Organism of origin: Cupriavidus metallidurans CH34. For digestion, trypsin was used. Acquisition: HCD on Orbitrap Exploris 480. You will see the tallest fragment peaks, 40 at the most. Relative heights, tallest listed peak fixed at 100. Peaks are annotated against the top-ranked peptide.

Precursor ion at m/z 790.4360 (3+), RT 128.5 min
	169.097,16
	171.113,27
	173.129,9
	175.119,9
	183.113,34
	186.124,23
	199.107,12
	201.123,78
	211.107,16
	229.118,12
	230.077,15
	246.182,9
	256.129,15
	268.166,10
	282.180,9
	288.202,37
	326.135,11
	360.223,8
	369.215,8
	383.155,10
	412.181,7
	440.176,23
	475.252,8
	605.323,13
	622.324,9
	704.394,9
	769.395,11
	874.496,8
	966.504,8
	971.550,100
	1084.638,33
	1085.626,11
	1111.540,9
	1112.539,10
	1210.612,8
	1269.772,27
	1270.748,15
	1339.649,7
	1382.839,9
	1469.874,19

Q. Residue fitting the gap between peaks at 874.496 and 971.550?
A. Gap: 97.054 | Match: proline (P) | Residue mass: 97.053

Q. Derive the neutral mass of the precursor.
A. Neutral mass: 2368.286 Da; formula: (m/z − 1.00728) × 3.

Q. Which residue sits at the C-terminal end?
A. That is arginine (R).

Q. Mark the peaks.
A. 175.119 -> y1, 288.202 -> y2, 605.323 -> y5, 704.394 -> y6, 874.496 -> y8, 971.550 -> y9, 1084.638 -> y10, 1269.772 -> y11, 1382.839 -> y12, 1469.874 -> y13, 229.118 -> b2, 211.107 -> b2-18, 326.135 -> b3-18, 383.155 -> b4-18, 440.176 -> b5-18, 201.123 -> a2, 169.097 -> internal PA, 171.113 -> internal GL, 230.077 -> internal DGG, 268.166 -> internal PAV, 282.180 -> internal LPA

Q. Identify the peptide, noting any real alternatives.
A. EVDGGLETVSIK[Carbamidomethyl]LPAVVTTDLR
How sure: very likely, 90%

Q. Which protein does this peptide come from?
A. Electron transfer flavoprotein subunit beta (etfB, Q1LQF3), residues 176 to 197.

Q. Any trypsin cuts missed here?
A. Count: 0.

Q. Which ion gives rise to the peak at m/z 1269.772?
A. That's y11 at m/z 1269.772, in other words the last 11 residues (KLPAVVTTDLR), charge 1+.